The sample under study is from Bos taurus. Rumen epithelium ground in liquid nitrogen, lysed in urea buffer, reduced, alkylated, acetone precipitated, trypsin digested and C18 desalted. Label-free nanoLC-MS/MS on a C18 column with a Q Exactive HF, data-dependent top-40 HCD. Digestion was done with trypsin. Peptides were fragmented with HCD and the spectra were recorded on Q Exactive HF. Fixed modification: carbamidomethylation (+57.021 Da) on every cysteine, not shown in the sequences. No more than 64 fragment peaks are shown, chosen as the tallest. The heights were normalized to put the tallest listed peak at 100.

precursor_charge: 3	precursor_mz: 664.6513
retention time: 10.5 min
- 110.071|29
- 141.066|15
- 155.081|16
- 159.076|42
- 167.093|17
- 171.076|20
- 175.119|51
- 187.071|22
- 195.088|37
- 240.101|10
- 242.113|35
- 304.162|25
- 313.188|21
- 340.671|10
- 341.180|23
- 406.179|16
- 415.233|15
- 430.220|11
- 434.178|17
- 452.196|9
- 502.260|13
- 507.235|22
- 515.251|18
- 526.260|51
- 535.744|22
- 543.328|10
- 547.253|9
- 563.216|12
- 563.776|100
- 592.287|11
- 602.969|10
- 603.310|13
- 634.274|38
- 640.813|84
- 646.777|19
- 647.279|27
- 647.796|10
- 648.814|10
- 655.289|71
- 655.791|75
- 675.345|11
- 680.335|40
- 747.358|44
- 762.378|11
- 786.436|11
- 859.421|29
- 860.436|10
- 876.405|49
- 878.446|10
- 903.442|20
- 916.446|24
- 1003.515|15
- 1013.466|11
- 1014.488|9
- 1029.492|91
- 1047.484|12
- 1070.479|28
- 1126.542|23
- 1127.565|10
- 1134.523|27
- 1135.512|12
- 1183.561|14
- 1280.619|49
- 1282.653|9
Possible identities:
#1 GEP(+15.99)GAVGQPGPP(+15.99)GPSGEEGKR | likely
Observed mass: 1990.932 Da
Peak labels:
- 110.071|29 [?]
- 141.066|15 [?]
- 155.081|16 [?]
- 159.076|42 [a2]
- 167.093|17 [?]
- 171.076|20 [?]
- 175.119|51 [y1]
- 187.071|22 [b2]
- 195.088|37 [?]
- 240.101|10 [?]
- 242.113|35 [int. P(+15.99)GA]
- 304.162|25 [?]
- 313.188|21 [?]
- 340.671|10 [?]
- 341.180|23 [int. P(+15.99)GAV]
- 406.179|16 [?]
- 415.233|15 [?]
- 430.220|11 [y8^2]
- 434.178|17 [?]
- 452.196|9 [?]
- 502.260|13 [?]
- 507.235|22 [?]
- 515.251|18 [y10^2]
- 526.260|51 [int. P(+15.99)GAVGQ]
- 535.744|22 [?]
- 543.328|10 [?]
- 547.253|9 [?]
- 563.216|12 [?]
- 563.776|100 [y11^2]
- 592.287|11 [y12^2]
- 602.969|10 [?]
- 603.310|13 [?]
- 634.274|38 [?]
- 640.813|84 [y13^2]
- 646.777|19 [?]
- 647.279|27 [?]
- 647.796|10 [?]
- 648.814|10 [?]
- 655.289|71 [?]
- 655.791|75 [?]
- 675.345|11 [y6]
- 680.335|40 [?]
- 747.358|44 [?]
- 762.378|11 [y7]
- 786.436|11 [?]
- 859.421|29 [y8]
- 860.436|10 [?]
- 876.405|49 [?]
- 878.446|10 [?]
- 903.442|20 [y19^2]
- 916.446|24 [y9]
- 1003.515|15 [?]
- 1013.466|11 [?]
- 1014.488|9 [?]
- 1029.492|91 [y10]
- 1047.484|12 [?]
- 1070.479|28 [?]
- 1126.542|23 [y11]
- 1127.565|10 [?]
- 1134.523|27 [?]
- 1135.512|12 [?]
- 1183.561|14 [y12]
- 1280.619|49 [y13]
- 1282.653|9 [?]